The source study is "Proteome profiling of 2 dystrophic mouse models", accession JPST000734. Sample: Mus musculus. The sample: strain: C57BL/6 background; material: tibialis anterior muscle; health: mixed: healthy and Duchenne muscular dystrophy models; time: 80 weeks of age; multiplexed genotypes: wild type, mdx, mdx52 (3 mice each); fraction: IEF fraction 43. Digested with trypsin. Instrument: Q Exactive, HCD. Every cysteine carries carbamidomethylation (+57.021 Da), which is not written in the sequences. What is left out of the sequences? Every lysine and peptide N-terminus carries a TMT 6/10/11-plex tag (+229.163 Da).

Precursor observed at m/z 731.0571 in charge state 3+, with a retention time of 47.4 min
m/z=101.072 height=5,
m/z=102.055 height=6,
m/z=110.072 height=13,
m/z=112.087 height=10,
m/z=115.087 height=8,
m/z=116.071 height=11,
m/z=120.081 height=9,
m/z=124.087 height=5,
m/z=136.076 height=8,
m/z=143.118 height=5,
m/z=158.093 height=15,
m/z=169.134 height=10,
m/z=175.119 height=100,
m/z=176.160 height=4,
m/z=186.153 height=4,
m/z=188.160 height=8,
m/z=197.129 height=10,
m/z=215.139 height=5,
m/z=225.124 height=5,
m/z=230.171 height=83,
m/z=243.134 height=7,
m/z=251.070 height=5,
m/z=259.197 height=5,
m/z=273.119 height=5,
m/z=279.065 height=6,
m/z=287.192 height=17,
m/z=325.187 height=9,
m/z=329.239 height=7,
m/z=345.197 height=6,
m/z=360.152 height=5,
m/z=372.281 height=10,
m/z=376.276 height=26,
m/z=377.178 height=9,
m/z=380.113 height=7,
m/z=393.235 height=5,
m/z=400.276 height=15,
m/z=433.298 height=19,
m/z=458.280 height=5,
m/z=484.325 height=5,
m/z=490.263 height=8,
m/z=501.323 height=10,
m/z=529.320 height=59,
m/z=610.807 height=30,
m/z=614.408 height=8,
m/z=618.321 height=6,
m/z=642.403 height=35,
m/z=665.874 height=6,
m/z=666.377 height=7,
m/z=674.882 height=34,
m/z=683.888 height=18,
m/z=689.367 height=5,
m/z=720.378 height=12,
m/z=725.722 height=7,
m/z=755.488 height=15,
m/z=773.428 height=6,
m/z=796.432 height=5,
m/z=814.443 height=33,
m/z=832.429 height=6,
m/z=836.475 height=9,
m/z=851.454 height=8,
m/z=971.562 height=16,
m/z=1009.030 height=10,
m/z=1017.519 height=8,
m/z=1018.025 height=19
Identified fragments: y1 (175.119); y3 (377.178); y4 (490.263); y5 (618.321); y7 (814.443); y10^2 (610.807); b1 (287.192); b2 (400.276); b3 (529.320); b4 (642.403); b5 (755.488); b7 (971.562); b10^2 (689.367); b13^2 (851.454); b16^2 (1009.030); y1-NH3 (158.093); y2-NH3 (273.119); y3-NH3 (360.152); y7-H2O (796.432); a1 (259.197); a2 (372.281); a3 (501.323); a4 (614.408); int(PV-CO) (169.134); int(PV) (197.129); int(LT) (215.139); int(LE-H2O) (225.124); int(LE) (243.134); int(M(+31.99)S) (251.070); int(DM(+31.99)) (279.065); int(PVQ) (325.187); int(TDM(+31.99)) (380.113); imm(Q) (101.072); imm(E) (102.055); imm(R-NH3) (112.087); intact tag (230.171)
Peptide: GLEILTDM(+31.99)SRPVQLSDR - probable
Elemental formula: C89[13C]4H160N25[15N]O32S
Calculated mass: 2190.1517 Da
Cleavages seen: 11 of 16
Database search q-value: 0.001
From protein: T-complex protein 1 subunit delta (Cct4, P80315)
Species: Mus musculus
Measured neutral mass: 2190.149 Da
Residues whose order the peaks leave open: T6-D7, M8-R10, P11-V12, S15-D16